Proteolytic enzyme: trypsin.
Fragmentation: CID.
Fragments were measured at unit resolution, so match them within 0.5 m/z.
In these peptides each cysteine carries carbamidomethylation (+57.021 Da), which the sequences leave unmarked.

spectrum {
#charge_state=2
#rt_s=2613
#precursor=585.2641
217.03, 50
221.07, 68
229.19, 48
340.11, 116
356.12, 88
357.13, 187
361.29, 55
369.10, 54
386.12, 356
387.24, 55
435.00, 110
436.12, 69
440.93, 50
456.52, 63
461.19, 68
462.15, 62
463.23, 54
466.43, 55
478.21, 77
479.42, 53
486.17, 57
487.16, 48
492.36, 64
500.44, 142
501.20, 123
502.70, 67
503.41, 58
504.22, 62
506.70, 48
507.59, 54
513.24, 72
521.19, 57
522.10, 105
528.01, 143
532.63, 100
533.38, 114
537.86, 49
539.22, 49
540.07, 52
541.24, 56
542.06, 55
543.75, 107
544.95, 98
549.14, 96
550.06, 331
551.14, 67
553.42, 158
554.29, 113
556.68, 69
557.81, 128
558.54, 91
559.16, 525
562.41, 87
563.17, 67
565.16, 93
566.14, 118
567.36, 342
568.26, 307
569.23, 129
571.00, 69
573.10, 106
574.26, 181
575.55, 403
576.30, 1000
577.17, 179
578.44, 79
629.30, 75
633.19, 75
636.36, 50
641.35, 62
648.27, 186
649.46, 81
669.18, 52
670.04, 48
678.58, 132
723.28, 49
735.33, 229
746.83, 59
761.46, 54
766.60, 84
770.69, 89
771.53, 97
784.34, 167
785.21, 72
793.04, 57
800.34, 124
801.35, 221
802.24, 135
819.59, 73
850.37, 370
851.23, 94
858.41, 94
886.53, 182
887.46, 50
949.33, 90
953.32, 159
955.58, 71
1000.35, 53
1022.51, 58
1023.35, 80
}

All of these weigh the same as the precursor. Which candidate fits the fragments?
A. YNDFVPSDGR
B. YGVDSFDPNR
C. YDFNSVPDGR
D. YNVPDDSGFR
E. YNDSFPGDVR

Select B (YGVDSFDPNR). b and y ion matches: 2 for A, 12 for B, 3 for C, 3 for D and 2 for E.

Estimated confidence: confident
Annotated peaks:
mz,ion
576.30,p-H2O++
850.37,y7
386.12,y3
735.33,y6
648.27,y5
784.34,b7
501.20,y4
522.10,b5
851.23,y7 iso1
949.33,y8
649.46,y5 iso1
785.21,b7 iso1
221.07,b2
504.22,b5-H2O
387.24,y3 iso1
669.18,b6